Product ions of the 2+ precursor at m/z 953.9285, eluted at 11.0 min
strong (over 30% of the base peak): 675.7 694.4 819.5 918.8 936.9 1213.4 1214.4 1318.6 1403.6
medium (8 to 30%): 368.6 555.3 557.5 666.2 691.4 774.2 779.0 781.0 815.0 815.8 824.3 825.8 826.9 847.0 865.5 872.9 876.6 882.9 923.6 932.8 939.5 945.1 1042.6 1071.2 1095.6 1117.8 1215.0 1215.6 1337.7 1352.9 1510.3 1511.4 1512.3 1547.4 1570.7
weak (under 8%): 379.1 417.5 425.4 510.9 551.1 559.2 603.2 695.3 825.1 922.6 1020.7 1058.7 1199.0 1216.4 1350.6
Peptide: SGDHC[+57.0215]HPPSIKHESYR [90%]
Modified residues: carbamidomethylation on C5 | Precursor mass error: -6.1 ppm | Matched intensity: 29% | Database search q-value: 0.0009 | Organism: Homo sapiens
Annotation: {"379.1": "b4-18", "425.4": "y3", "557.5": "b5", "559.2": "y9^2", "666.2": "a6", "675.7": "y11^2", "691.4": "y5", "694.4": "b6", "695.3": "b6 iso1", "819.5": "y6", "824.3": "y13^2", "932.8": "y7", "945.1": "precursor-18^2", "1213.4": "y10", "1350.6": "y11"}

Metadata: Derived from Homo sapiens. The sample: material: cultured cells; health: colorectal cancer; mixed cell lines: SW480 (non-metastatic) and SW620 (metastatic). The digesting enzyme was trypsin. The spectra were recorded on LTQ Orbitrap Velos. Fragments were measured at unit resolution, so match them within 0.5 m/z.